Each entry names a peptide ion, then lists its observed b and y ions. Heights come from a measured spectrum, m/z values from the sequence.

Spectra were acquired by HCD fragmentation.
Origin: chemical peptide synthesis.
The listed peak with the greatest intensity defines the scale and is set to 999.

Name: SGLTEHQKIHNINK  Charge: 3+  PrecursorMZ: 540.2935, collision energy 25
145.061 (100) b2
147.113 (110) y1
258.145 (120) b3
261.156 (70) y2
313.174 (70) y5^2
359.193 (60) b4
369.716 (40) y6^2
374.240 (20) y3
433.764 (30) y7^2
441.227 (50) b8^2
488.235 (30) b5
488.283 (110) y4
497.769 (60) b9^2
497.793 (20) y8^2
566.323 (260) y9^2
623.320 (40) b11^2
625.294 (40) b6
625.342 (140) y5
630.844 (220) y10^2
679.862 (120) b12^2
681.368 (999) y11^2
736.884 (230) b13^2
737.910 (260) y12^2
738.426 (240) y6
753.353 (30) b7
766.421 (140) y13^2
866.521 (20) y7
881.448 (40) b8
994.532 (20) b9

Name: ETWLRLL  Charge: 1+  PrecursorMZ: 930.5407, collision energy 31
245.186 (90) y2
401.287 (160) y3
417.177 (410) b3
686.362 (999) b5
799.446 (280) b6
801.498 (799) y6

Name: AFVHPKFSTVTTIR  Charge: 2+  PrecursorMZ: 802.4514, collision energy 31
175.119 (120) y1
219.113 (110) b2
288.203 (50) y2
318.181 (30) b3
455.240 (330) b4
490.298 (10) y4
526.809 (20) y9^2
575.335 (110) y10^2
589.367 (10) y5
643.864 (200) y11^2
690.414 (20) y6
693.399 (30) y12^2
766.933 (10) y13^2
777.446 (80) y7
924.515 (120) y8
1052.610 (90) y9
1149.663 (999) y10
1286.722 (60) y11